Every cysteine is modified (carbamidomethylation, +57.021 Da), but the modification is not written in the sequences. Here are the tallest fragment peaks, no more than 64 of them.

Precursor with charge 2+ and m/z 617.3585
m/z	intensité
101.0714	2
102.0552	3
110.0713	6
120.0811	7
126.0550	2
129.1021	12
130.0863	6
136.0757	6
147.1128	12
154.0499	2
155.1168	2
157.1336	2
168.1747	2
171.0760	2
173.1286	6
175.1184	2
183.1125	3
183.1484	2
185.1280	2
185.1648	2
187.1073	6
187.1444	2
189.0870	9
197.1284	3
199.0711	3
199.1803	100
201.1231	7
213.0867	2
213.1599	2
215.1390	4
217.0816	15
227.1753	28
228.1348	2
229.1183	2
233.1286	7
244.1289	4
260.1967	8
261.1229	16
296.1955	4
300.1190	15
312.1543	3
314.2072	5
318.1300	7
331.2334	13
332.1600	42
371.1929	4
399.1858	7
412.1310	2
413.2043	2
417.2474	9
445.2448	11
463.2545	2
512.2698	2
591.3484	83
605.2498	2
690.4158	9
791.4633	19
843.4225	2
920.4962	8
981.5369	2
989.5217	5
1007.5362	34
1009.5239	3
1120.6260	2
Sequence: LLSETVPYALK (prob. 0.99)
Mods: none; Error: +0.7 ppm; Precursor neutral mass: 1232.702 Da
Ions assigned: imm E = 102.0552, y1-H2O = 129.1021, y1-NH3 = 130.0863, imm Y = 136.0757, y1 = 147.1128, int AL-CO = 157.1336, int LS-CO = 173.1286, int LS-H2O = 183.1125, int AL = 185.1280, int SE-CO = 189.0870, int VP = 197.1284, int SE-H2O = 199.0711, a2 = 199.1803, int LS = 201.1231, int SE = 217.0816, b2 = 227.1753, int PY-CO = 233.1286, y2 = 260.1967, int PY = 261.1229, b3-H2O = 296.1955, int SET-H2O = 300.1190, b3 = 314.2072, int SET = 318.1300, y3 = 331.2334, int PYA = 332.1600, int PYAL = 445.2448, y5 = 591.3484, y6 = 690.4158, y7 = 791.4633, y9-H2O = 989.5217, y9 = 1007.5362, y10 = 1120.6260

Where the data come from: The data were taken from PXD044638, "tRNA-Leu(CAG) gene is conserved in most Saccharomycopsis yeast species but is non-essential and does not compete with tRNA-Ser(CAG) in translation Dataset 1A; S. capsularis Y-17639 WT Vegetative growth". Origin (species): Saccharomycopsis capsularis. Recorded for this sample: strain: NRRL Y-17639; genotype: wild type; material: cells; medium: YPD agar; time: vegetative growth, 3 days. Enzyme: trypsin. MS instrument: Q Exactive. The peak lists were processed by MaxQuant, which moves fragments of known charge to their 1+ m/z.